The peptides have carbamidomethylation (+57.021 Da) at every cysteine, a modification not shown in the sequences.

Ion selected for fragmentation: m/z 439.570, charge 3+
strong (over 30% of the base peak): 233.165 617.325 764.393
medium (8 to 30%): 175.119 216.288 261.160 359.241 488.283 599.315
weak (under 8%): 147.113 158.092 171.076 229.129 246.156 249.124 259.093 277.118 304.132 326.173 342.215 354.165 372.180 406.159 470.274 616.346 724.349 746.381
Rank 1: [Gln->pyro-Glu]-QQKKFGEEIAR - probable, 90%; alternatively [Gln->pyro-Glu]-QQKKGFEEIAR - unlikely, 10%
The peaks leave doubt about the order of one residue pair.
PTMs: cyclisation to pyroglutamate on the N-terminus; Theoretical neutral mass: 1315.6884 Da; Bonds covered: 5 of 10; From protein: Programmed cell death 6-interacting protein (PDCD6IP, E1BKM4); Protein's organism: Bos taurus; Neutral mass: 1315.688 Da; Stretches of unproven order: Q1-G6
Fragment ions (best match): y1-17 (158.09), y1 (175.12), y2-17 (229.13), y2 (246.16), int(EE) (259.09), y3-17 (342.22), y3 (359.24), y4-18 (470.27), y4 (488.28), y5-18 (599.32), y5 (617.33)

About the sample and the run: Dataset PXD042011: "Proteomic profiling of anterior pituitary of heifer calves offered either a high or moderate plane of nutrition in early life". The sample originates from Bos taurus. Conditions of this sample: material: anterior pituitary; time: 21 weeks of age. The protein sample was treated with trypsin for digestion. For these measurements the instrument was Q Exactive HF and fragmentation was done by HCD.